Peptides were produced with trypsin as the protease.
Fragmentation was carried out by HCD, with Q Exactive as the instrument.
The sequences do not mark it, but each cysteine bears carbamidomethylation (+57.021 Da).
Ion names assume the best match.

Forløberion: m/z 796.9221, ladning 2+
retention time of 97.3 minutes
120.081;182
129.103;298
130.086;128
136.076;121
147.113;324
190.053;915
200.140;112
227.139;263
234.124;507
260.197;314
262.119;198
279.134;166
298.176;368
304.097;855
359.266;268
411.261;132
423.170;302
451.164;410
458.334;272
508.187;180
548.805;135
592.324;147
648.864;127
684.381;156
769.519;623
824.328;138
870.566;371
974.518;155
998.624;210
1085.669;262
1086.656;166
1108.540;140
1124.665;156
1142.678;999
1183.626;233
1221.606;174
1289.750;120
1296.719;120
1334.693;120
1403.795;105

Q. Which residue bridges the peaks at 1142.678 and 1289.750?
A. Measured gap 147.072 versus residue mass 147.068: a match to phenylalanine (F).

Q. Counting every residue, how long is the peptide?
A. Length: 14 residues.

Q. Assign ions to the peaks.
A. 147.113 is y1 +K, 260.197 is y2 +L, 359.266 is y3 +V, 458.334 is y4 +V, 769.519 is y7 +PTI, 870.566 is y8 +T, 998.624 is y9 +Q, 1142.678 is y11 +GS, 1289.750 is y12 +F, 1403.795 is y13 +N, 190.053 is b1 +[Acetyl]-M[Oxidation], 304.097 is b2 +N, 451.164 is b3 +F, 508.187 is b4 +G, 824.328 is b7 +SQT, 129.103 is y1-H2O, 130.086 is y1-NH3, 1124.665 is y11-H2O, 423.170 is a3, 234.124 is internal NF-CO, 262.119 is internal NF, 411.261 is internal PTIV, 120.081 is F immonium

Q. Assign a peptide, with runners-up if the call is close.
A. [Acetyl]-M[Oxidation]NFGSQTPTIVVLK [almost certain, 99%]

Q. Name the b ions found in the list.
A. b1, b2, b3, b4 and b7.

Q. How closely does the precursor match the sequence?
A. A theoretical m/z of 796.9213 puts the error at +1.0 ppm.

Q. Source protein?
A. T-complex protein 1 subunit eta (CCT7, P42943), residues 1 to 14.

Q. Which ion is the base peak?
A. m/z 1142.678: y11, the last 11 residues (GSQTPTIVVLK), charge 1+.